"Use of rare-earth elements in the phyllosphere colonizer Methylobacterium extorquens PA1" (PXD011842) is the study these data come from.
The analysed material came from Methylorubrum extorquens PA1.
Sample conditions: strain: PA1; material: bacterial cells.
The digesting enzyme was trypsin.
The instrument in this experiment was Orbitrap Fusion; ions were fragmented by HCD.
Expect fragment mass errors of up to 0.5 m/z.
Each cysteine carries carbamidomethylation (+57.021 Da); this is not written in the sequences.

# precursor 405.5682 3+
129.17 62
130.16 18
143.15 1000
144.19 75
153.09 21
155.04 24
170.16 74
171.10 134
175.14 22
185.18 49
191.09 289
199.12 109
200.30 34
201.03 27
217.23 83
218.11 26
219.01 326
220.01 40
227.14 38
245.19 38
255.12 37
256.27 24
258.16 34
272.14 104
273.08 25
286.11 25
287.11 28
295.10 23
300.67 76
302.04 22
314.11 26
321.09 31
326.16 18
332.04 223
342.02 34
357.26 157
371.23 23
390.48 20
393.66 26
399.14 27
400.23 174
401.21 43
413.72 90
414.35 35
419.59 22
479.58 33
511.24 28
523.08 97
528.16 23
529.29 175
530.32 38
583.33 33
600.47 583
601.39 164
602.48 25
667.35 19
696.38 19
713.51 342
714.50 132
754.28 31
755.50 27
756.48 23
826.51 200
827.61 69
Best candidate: GLSMLIAEKPR
Posterior probability: 99%
Molecular formula: C53H95N15O15S
Monoisotopic mass: 1213.6853 Da
Bond coverage: 9 of 10
Neutral mass: 1213.683 Da
Matched peaks:
143.15 → a2
600.47 → y5
713.51 → y6
826.51 → y7
529.29 → y4
400.23 → y3
601.39 → y5 iso1
357.26 → y6^2+
171.10 → b2
714.50 → y6 iso1
272.14 → y2
523.08 → y9^2+
413.72 → y7^2+
300.67 → y5^2+
827.61 → y7 iso1
401.21 → y3 iso1
530.32 → y4 iso1
255.12 → y2-NH3
258.16 → b3
511.24 → y4-H2O
175.14 → y1
153.09 → b2-H2O